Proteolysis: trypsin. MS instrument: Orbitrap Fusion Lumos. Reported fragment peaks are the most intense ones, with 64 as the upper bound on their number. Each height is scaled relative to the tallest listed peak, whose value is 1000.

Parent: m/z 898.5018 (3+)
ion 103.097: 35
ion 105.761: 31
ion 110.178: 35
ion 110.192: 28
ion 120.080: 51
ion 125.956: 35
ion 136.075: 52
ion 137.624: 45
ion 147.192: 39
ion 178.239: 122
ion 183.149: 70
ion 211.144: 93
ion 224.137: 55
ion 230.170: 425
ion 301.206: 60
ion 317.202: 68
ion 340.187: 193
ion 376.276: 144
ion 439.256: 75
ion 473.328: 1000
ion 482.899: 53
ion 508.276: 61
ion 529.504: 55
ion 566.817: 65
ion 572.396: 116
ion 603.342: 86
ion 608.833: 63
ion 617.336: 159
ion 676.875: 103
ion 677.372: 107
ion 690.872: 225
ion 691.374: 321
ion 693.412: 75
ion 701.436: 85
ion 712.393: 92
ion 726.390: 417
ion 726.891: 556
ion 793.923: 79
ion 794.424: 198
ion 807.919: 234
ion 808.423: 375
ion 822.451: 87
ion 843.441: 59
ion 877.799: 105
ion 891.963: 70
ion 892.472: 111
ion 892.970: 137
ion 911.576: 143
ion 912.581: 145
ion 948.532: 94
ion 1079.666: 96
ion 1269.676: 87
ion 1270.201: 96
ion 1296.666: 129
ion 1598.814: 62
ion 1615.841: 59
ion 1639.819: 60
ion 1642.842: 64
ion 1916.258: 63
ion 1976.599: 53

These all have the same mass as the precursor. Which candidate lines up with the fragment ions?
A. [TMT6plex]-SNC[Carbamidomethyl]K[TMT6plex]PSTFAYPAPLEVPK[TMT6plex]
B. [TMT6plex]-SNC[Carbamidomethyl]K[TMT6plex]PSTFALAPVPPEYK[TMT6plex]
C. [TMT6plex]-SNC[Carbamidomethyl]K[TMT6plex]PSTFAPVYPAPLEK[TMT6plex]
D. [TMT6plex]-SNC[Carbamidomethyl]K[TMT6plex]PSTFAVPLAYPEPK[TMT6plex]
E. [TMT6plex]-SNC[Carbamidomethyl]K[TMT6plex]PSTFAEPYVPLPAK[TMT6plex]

A ([TMT6plex]-SNC[Carbamidomethyl]K[TMT6plex]PSTFAYPAPLEVPK[TMT6plex]).

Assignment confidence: near certain
Ions assigned: imm F (120.08), imm Y (136.08), tag ion (230.17), b1 (317.20), internal PLE (340.19), y1 (376.28), internal PLEV (439.26), y2 (473.33), internal PAPLE (508.28), b6(2+) (566.82), y3 (572.40), b7(2+) (617.34), b8(2+) (690.87), b8(2+)+i (691.37), y4 (701.44), b9(2+) (726.39), b9(2+)+i (726.89), b10(2+) (807.92), b10(2+)+i (808.42), b12(2+) (891.96), b12(2+)+i (892.47), b12(2+)+2i (892.97), y6 (911.58), y6+i (912.58), b4 (948.53), y8 (1079.67)